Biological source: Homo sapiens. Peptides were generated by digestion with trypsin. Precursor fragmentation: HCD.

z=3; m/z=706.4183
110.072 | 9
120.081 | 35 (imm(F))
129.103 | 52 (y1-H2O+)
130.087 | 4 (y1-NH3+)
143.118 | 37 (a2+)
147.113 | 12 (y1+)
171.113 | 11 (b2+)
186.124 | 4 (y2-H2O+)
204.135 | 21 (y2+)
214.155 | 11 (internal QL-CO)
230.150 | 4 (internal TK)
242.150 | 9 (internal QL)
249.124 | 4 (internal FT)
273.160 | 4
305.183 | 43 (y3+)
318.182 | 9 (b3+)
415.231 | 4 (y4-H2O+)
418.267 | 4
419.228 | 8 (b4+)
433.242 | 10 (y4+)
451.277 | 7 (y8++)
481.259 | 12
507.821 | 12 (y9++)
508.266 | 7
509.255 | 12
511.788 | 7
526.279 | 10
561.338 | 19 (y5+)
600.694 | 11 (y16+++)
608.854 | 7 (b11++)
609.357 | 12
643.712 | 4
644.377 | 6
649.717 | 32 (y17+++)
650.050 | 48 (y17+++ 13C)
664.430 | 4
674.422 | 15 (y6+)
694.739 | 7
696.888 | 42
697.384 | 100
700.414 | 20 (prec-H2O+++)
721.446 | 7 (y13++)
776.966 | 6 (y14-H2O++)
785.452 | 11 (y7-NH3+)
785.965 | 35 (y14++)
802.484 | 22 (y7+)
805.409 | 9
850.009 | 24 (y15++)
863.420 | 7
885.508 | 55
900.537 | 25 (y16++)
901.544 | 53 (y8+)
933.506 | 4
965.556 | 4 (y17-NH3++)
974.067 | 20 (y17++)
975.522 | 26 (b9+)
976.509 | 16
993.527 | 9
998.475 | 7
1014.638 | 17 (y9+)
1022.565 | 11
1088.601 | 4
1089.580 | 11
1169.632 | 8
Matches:
1. GIFTKEDALKLVQLKQTGK [0.99]
PTMs: none; Formula: C96H165N25O28; Matched intensity: 65%; Bond coverage: 15 of 18